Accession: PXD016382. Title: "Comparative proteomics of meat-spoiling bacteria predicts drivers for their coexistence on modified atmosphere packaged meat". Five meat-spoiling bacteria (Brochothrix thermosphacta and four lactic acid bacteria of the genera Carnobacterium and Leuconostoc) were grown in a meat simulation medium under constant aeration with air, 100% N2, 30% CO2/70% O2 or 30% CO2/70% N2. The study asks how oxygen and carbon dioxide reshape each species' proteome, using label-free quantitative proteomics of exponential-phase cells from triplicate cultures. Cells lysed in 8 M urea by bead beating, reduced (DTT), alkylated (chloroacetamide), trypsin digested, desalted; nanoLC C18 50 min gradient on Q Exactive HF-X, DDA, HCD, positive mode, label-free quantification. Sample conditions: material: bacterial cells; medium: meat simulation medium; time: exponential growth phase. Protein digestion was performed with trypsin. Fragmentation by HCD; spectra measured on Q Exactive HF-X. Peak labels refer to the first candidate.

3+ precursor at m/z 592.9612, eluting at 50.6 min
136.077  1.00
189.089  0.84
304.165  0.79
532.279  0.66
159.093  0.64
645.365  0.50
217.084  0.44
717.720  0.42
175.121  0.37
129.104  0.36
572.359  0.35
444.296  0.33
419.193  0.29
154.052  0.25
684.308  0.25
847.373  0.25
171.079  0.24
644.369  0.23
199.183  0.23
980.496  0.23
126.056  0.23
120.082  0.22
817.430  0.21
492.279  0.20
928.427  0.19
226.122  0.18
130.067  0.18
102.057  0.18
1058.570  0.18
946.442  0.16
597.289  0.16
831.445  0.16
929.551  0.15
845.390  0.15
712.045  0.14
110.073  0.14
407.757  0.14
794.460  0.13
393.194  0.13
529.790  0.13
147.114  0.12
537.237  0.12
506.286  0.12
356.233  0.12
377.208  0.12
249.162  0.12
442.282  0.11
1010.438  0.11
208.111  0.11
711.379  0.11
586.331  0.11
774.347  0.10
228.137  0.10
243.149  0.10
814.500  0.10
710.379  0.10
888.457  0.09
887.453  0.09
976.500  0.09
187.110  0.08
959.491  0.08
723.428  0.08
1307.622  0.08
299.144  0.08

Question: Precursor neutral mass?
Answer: Take the m/z, subtract 1.00728, multiply what remains by 3, and you get 1775.862 Da.

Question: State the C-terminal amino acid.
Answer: R (arginine).

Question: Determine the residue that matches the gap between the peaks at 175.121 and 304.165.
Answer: Between the peaks lies a gap of 129.044, matching glutamate (E), for which the residue mass is 129.043.

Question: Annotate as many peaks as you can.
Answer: y1 175.12; y2 304.17; y3 419.19; y4 532.28; y5 645.37; y6 831.45; b2 187.11; b7 774.35; b8 845.39; b9 946.44; b9-H2O 928.43; imm(E) 102.06; imm(H) 110.07; imm(Y) 136.08; imm(W) 159.09

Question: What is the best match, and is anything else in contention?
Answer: VSDTHYAATWLLDER
Est. probability: 0.90
Alternatives: none in contention
Probably mixed in: SEGFIRDVEYIEDNKQGVIR (4+), giving b2 217.08; y4 444.30; y5 572.36; y7 814.50; y9 1058.57